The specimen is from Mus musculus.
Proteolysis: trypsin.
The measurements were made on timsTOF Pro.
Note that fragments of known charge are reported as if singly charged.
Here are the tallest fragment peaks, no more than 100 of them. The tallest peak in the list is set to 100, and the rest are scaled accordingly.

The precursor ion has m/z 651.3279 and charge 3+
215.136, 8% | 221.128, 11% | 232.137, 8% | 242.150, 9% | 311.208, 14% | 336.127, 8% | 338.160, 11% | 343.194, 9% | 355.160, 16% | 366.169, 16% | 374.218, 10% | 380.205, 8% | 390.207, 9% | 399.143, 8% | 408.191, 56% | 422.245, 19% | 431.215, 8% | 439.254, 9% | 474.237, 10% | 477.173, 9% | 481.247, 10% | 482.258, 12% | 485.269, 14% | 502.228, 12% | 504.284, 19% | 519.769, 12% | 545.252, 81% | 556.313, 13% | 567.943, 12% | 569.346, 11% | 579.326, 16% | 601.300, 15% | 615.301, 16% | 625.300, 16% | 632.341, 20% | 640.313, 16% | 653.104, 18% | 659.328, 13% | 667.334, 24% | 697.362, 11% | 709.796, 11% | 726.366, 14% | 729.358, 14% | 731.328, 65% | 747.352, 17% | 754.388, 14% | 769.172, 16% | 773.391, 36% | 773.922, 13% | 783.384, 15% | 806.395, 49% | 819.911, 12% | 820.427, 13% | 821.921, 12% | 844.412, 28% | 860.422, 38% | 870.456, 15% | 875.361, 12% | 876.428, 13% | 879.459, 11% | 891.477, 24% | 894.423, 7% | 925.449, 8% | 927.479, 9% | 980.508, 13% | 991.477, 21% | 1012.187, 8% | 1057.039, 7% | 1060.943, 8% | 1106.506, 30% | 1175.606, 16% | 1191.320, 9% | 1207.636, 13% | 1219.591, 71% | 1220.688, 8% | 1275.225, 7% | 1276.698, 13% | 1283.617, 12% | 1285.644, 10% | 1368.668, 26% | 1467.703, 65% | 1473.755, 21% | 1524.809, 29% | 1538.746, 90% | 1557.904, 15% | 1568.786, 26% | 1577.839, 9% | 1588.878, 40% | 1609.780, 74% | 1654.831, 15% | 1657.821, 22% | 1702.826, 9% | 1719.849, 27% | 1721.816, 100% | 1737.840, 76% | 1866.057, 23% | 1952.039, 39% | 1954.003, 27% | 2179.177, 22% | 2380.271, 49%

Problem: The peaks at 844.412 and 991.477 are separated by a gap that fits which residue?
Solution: The difference is 147.065, which corresponds to phenylalanine (F), residue mass 147.068.

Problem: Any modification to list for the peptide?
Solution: Yes, it bears oxidation on M15.

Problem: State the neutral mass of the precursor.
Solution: 1950.962 Da, calculated as (m/z − 1.00728) × 3.

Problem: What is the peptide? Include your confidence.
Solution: TLQAATFLDFLWHNM[Oxidation]K 99%

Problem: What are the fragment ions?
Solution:
408.191 → y3
545.252 → y4
731.328 → y5
366.169 → y5(2+)
844.412 → y6
991.477 → y7
1106.506 → y8
1219.591 → y9
1467.703 → y11
1538.746 → y12
1609.780 → y13
1737.840 → y14
215.136 → b2
343.194 → b3
485.269 → b5
481.247 → y4-CH4SO
667.334 → y5-CH4SO
927.479 → y7-CH4SO
601.300 → y9-H2O(2+)
860.422 → y14-H2O(2+)
894.423 → b15-H2O(2+)
399.143 → int. HNM[Oxidation]

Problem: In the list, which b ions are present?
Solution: b2, b3 and b5.